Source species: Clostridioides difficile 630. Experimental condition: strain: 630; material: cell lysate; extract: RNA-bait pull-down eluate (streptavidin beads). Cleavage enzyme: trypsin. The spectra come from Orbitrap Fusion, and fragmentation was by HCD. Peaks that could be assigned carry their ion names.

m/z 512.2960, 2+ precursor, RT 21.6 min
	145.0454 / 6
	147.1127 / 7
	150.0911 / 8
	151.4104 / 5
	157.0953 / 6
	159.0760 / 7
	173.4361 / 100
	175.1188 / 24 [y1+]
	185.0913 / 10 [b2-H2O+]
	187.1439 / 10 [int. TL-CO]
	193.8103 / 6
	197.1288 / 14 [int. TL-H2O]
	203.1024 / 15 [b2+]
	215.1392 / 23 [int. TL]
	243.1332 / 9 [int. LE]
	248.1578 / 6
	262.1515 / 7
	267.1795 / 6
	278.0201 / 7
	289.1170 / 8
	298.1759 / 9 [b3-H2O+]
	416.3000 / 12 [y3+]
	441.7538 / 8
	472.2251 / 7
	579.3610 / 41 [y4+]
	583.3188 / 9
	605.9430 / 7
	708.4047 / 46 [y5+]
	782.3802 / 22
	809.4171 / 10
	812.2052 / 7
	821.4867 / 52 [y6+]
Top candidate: TTLEYIKR
Estimated probability: 99%
Other candidates: -
Modifications: none; Molecular formula: C46H78N12O14; Theoretical neutral mass: 1022.5760 Da; Mass error: +1.4 ppm; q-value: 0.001; Protein's organism: Clostridioides difficile; Measured neutral mass: 1022.577 Da; Residues the ladder does not order: I6-K7